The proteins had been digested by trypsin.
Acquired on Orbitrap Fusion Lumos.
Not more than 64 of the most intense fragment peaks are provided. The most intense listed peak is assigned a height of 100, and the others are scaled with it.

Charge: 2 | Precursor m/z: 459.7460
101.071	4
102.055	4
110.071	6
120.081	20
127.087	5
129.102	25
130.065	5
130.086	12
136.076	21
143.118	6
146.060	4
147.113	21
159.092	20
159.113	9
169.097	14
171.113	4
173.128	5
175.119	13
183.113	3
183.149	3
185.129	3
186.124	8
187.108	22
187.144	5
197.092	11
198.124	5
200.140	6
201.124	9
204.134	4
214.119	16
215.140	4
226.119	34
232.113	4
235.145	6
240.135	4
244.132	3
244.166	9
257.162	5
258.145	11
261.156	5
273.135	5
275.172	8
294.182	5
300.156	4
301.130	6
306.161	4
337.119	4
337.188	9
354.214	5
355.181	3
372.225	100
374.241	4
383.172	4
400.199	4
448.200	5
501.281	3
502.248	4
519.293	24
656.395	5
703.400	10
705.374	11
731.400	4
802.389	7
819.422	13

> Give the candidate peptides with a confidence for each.
VNWFPQK
Confidence: 0.99
Next best: none

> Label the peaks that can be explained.
147.113 is y1, 275.172 is y2, 372.225 is y3, 519.293 is y4, 705.374 is y5, 819.422 is y6, 214.119 is b2, 400.199 is b3, 129.102 is y1-H2O, 130.086 is y1-NH3, 257.162 is y2-H2O, 258.145 is y2-NH3, 354.214 is y3-H2O, 501.281 is y4-H2O, 802.389 is y6-NH3, 197.092 is b2-NH3, 383.172 is b3-NH3, 186.124 is a2, 198.124 is int PQ-CO, 226.119 is int PQ, 273.135 is int NW-CO, 301.130 is int NW, 448.200 is int NWF, 101.071 is Imm-Q, 120.081 is Imm-F, 159.092 is Imm-W

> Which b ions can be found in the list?
b2 and b3.

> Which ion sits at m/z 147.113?
m/z 147.113 represents y1, namely the last residue (K), charge 1+.